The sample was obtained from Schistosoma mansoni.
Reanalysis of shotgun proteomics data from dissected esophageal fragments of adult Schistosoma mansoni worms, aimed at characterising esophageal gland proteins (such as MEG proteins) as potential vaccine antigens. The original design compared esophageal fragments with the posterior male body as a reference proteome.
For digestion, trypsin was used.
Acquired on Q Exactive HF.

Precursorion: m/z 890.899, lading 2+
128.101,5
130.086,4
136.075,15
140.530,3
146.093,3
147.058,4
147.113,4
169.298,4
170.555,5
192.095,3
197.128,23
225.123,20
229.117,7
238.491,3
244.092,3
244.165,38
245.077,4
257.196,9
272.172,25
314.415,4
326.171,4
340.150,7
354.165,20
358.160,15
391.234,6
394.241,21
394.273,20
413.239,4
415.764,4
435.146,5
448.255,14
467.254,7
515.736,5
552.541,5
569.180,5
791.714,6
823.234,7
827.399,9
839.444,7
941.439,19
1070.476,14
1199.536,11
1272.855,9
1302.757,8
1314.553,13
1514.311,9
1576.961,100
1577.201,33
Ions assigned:
- 147.113: y1 +K
- 244.165: y2 +P
- 391.234: y3 +F
- 448.255: y4 +G
- 827.399: y7 +SYE
- 941.439: y8 +N
- 1070.476: y9 +E
- 1199.536: y10 +E
- 1314.553: y11 +D
- 225.123: b2 +(pyro)-QL
- 354.165: b3 +E
- 467.254: b4 +L
- 130.086: y1-17
- 197.128: a2
- 326.171: a3
- 340.150: internal ELD-18
- 358.160: internal ELD
- 136.075: imm(Y)
Rank 1: (pyro)-QLELDEENSYEGFPK (0.99)
Share of listed intensity explained: 42% | Bonds covered: 11 of 14 | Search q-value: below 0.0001 | From protein: Calpain catalytic domain-containing protein (A0A5K4F2L7) | Residues: 604-618 | Protein's organism: Schistosoma mansoni